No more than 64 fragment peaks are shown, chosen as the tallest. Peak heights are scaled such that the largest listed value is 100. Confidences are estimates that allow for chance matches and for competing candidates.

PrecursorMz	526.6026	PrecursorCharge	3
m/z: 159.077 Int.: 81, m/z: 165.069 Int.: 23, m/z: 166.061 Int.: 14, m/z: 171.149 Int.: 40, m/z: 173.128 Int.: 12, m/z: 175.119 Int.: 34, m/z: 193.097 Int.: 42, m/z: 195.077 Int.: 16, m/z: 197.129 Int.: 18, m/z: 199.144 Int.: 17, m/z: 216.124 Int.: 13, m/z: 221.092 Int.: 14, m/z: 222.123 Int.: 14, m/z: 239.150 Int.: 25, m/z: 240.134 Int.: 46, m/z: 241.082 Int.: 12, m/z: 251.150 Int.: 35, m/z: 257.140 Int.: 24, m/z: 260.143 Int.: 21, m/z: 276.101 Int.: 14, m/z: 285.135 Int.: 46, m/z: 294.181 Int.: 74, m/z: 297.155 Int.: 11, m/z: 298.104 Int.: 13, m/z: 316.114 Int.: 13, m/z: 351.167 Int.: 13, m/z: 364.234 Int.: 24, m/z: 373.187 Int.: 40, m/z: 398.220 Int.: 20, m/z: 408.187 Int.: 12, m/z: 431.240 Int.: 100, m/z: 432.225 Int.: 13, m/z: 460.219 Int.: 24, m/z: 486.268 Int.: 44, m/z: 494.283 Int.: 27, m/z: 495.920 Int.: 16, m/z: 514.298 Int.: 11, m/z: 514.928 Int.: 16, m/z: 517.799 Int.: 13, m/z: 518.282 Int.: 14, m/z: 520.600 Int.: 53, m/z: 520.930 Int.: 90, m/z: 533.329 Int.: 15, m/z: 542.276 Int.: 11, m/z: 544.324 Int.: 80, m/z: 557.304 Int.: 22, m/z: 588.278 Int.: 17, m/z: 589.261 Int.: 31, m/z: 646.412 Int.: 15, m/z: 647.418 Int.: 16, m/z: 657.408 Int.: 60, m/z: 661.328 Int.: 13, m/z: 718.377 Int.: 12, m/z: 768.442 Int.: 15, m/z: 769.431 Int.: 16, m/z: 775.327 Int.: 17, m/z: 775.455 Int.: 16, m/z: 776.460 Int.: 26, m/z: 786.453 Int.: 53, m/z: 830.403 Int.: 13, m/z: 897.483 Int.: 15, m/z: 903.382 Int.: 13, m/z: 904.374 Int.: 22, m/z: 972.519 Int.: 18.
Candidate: QKGYEE(+57.02)EIIHFK
Probability: 90%
PTMs: carbamidomethylation on E6 | Monoisotopic mass: 1576.7886 Da | Share of listed intensity explained: 60% | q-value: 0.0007 | Source protein: DNA repair protein RAD50 (RAD50, Q92878) | Taxon: Homo sapiens | Precursor neutral mass: 1576.786 Da | Stretches of unproven order: Q1-K2, G3-E5, F11-K12
What each peak is:
m/z: 159.077 Int.: 81 <n/a>, m/z: 165.069 Int.: 23 <n/a>, m/z: 166.061 Int.: 14 <n/a>, m/z: 171.149 Int.: 40 <n/a>, m/z: 173.128 Int.: 12 <n/a>, m/z: 175.119 Int.: 34 <n/a>, m/z: 193.097 Int.: 42 <int. GY-CO>, m/z: 195.077 Int.: 16 <n/a>, m/z: 197.129 Int.: 18 <n/a>, m/z: 199.144 Int.: 17 <n/a>, m/z: 216.124 Int.: 13 <y3^2>, m/z: 221.092 Int.: 14 <int. GY>, m/z: 222.123 Int.: 14 <n/a>, m/z: 239.150 Int.: 25 <b2-H2O>, m/z: 240.134 Int.: 46 <b2-NH3>, m/z: 241.082 Int.: 12 <n/a>, m/z: 251.150 Int.: 35 <int. IH>, m/z: 257.140 Int.: 24 <int. HF-CO>, m/z: 260.143 Int.: 21 <n/a>, m/z: 276.101 Int.: 14 <n/a>, m/z: 285.135 Int.: 46 <int. HF>, m/z: 294.181 Int.: 74 <y2>, m/z: 297.155 Int.: 11 <b3-NH3>, m/z: 298.104 Int.: 13 <int. EE(+57.02)-H2O>, m/z: 316.114 Int.: 13 <int. EE(+57.02)>, m/z: 351.167 Int.: 13 <n/a>, m/z: 364.234 Int.: 24 <int. IIH>, m/z: 373.187 Int.: 40 <n/a>, m/z: 398.220 Int.: 20 <int. IHF>, m/z: 408.187 Int.: 12 <n/a>, m/z: 431.240 Int.: 100 <y3>, m/z: 432.225 Int.: 13 <n/a>, m/z: 460.219 Int.: 24 <b4-NH3>, m/z: 486.268 Int.: 44 <n/a>, m/z: 494.283 Int.: 27 <n/a>, m/z: 495.920 Int.: 16 <n/a>, m/z: 514.298 Int.: 11 <n/a>, m/z: 514.928 Int.: 16 <n/a>, m/z: 517.799 Int.: 13 <n/a>, m/z: 518.282 Int.: 14 <n/a>, m/z: 520.600 Int.: 53 <precursor-H2O^3>, m/z: 520.930 Int.: 90 <precursor-NH3^3>, m/z: 533.329 Int.: 15 <n/a>, m/z: 542.276 Int.: 11 <y8-H2O^2>, m/z: 544.324 Int.: 80 <y4>, m/z: 557.304 Int.: 22 <n/a>, m/z: 588.278 Int.: 17 <b5-H2O>, m/z: 589.261 Int.: 31 <b5-NH3>, m/z: 646.412 Int.: 15 <n/a>, m/z: 647.418 Int.: 16 <n/a>, m/z: 657.408 Int.: 60 <y5>, m/z: 661.328 Int.: 13 <y10^2>, m/z: 718.377 Int.: 12 <n/a>, m/z: 768.442 Int.: 15 <y6-H2O>, m/z: 769.431 Int.: 16 <y6-NH3>, m/z: 775.327 Int.: 17 <b6-NH3>, m/z: 775.455 Int.: 16 <n/a>, m/z: 776.460 Int.: 26 <n/a>, m/z: 786.453 Int.: 53 <y6>, m/z: 830.403 Int.: 13 <n/a>, m/z: 897.483 Int.: 15 <n/a>, m/z: 903.382 Int.: 13 <b7-H2O>, m/z: 904.374 Int.: 22 <b7-NH3>, m/z: 972.519 Int.: 18 <y7>.

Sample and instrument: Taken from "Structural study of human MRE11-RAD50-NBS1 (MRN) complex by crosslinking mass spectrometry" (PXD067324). The analysed material came from Homo sapiens. Peptides were generated by digestion with trypsin. Spectra were acquired on Orbitrap Exploris 480. Fragment peaks have been charge-reduced to 1+ wherever their charge could be determined.